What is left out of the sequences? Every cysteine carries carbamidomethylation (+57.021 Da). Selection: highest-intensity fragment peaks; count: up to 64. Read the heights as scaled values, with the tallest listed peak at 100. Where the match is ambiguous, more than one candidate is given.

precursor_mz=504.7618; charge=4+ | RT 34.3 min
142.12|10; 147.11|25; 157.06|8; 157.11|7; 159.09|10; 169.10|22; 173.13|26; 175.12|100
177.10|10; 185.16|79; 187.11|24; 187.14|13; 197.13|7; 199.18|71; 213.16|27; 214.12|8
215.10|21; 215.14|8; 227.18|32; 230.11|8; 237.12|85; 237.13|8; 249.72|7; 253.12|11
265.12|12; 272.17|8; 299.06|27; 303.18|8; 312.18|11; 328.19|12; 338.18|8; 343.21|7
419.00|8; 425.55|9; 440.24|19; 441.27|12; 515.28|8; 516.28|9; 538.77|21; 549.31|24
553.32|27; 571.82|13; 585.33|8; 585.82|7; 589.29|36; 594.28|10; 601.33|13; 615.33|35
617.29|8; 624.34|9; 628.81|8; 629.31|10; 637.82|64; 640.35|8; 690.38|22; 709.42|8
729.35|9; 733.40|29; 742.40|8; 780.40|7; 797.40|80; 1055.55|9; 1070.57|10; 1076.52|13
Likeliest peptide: ILVDVSNPTEQEHLQHR with an M+1 precursor
How sure: likely
Close rivals: ILVDVSN[Deamidated]PTEQEHLQHR (long shot)
Precursor neutral mass: 2015.018 Da (M+1 peak)
Fragment assignments (first sequence):
142.12|10 "unknown"; 147.11|25 "unknown"; 157.06|8 "unknown"; 157.11|7 "y1-H2O+"; 159.09|10 "unknown"; 169.10|22 "unknown"; 173.13|26 "unknown"; 175.12|100 "y1+"
177.10|10 "unknown"; 185.16|79 "unknown"; 187.11|24 "unknown"; 187.14|13 "unknown"; 197.13|7 "unknown"; 199.18|71 "a2+"; 213.16|27 "unknown"; 214.12|8 "unknown"
215.10|21 "unknown"; 215.14|8 "unknown"; 227.18|32 "b2+"; 230.11|8 "unknown"; 237.12|85 "unknown"; 237.13|8 "unknown"; 249.72|7 "unknown"; 253.12|11 "unknown"
265.12|12 "unknown"; 272.17|8 "unknown"; 299.06|27 "unknown"; 303.18|8 "unknown"; 312.18|11 "y2+"; 328.19|12 "int LVD"; 338.18|8 "unknown"; 343.21|7 "unknown"
419.00|8 "unknown"; 425.55|9 "y10+++"; 440.24|19 "y3+"; 441.27|12 "b4+"; 515.28|8 "unknown"; 516.28|9 "unknown"; 538.77|21 "y8++"; 549.31|24 "unknown"
553.32|27 "y4+"; 571.82|13 "unknown"; 585.33|8 "unknown"; 585.82|7 "unknown"; 589.29|36 "y9++"; 594.28|10 "unknown"; 601.33|13 "unknown"; 615.33|35 "unknown"
617.29|8 "unknown"; 624.34|9 "unknown"; 628.81|8 "y10-H2O++"; 629.31|10 "y10-NH3++"; 637.82|64 "y10++"; 640.35|8 "unknown"; 690.38|22 "y5+"; 709.42|8 "unknown"
729.35|9 "y12-H2O++"; 733.40|29 "unknown"; 742.40|8 "unknown"; 780.40|7 "unknown"; 797.40|80 "unknown"; 1055.55|9 "unknown"; 1070.57|10 "unknown"; 1076.52|13 "y8+"

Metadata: The sample material stems from Homo sapiens. Conditioned medium fractionated with 30 kDa and 3 kDa spin filters; cell lysate short SDS-PAGE and in-gel digestion; nanoUPLC C18 reversed phase coupled to a Q Exactive Plus, positive mode, top-12 HCD, label-free. Conditions of this sample: strain: primary adipose-derived stem cells; medium: StemPro E8 serum- and albumin-free medium; time: 24 h preconditioning; method: nanoUPLC C18 reversed phase, Q Exactive Plus, positive mode, label-free. Protein digestion was performed with trypsin. MS2 fragmentation method: HCD.